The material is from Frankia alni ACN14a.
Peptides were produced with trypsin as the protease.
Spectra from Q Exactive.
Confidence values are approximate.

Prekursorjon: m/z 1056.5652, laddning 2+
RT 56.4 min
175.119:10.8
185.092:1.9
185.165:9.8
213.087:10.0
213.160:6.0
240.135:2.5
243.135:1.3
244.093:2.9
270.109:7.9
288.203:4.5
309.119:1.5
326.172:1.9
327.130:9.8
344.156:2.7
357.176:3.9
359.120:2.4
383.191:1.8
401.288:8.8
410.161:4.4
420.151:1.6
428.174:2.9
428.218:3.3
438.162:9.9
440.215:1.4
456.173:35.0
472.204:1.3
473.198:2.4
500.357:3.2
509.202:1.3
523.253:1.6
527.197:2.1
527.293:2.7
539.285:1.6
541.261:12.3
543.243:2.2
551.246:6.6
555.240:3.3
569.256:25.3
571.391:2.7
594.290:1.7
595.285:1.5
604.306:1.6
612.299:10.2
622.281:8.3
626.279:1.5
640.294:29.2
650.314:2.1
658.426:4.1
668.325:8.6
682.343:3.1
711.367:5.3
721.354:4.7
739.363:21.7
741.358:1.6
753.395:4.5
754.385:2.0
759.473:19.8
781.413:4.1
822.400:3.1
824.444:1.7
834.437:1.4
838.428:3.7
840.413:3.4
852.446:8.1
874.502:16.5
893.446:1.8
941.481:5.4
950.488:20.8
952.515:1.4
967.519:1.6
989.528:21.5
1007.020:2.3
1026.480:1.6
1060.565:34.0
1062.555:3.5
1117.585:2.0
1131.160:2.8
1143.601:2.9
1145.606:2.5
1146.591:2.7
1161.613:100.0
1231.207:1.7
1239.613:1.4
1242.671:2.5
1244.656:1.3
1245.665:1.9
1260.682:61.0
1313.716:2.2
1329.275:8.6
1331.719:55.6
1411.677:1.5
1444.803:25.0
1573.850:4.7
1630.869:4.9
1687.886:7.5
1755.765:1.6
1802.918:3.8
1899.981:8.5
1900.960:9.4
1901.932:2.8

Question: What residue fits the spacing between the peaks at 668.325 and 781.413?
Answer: Subtraction gives 113.088, which matches the residue mass of leucine or isoleucine (L/I) (113.084).

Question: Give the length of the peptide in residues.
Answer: 21 residues long.

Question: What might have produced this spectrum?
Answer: VLPDGGELAVTADDTSAVLLR
Estimated confidence: very high, 99%

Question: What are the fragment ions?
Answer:
  175.12 y1
  288.20 y2
  401.29 y3
  500.36 y4
  571.39 y5
  658.43 y6
  759.47 y7
  874.50 y8
  989.53 y9
  1060.57 y10
  1161.61 y11
  1260.68 y12
  1331.72 y13
  1444.80 y14
  1573.85 y15
  1630.87 y16
  1687.89 y17
  1802.92 y18
  1899.98 y19
  950.49 y19++
  213.16 b2
  539.29 b6
  668.33 b7
  781.41 b8
  852.45 b9
  1143.60 y11-H2O
  1242.67 y12-H2O
  1313.72 y13-H2O
  893.45 y18-NH3++
  941.48 y19-H2O++
  650.31 b7-H2O
  834.44 b9-H2O
  185.17 a2
  185.09 internal PD-CO
  213.09 internal PD
  243.14 internal EL
  244.09 internal GGE
  270.11 internal PDG
  326.17 internal LPD
  327.13 internal PDGG
  357.18 internal GGEL
  359.12 internal DGGE
  383.19 internal LPDG
  456.17 internal PDGGE
  569.26 internal PDGGEL
Likely also present: NPEVDAQLVAQGVAEQLSSR [z=2] - b4 440.22, b5 555.24, b6 626.28, y12 1244.66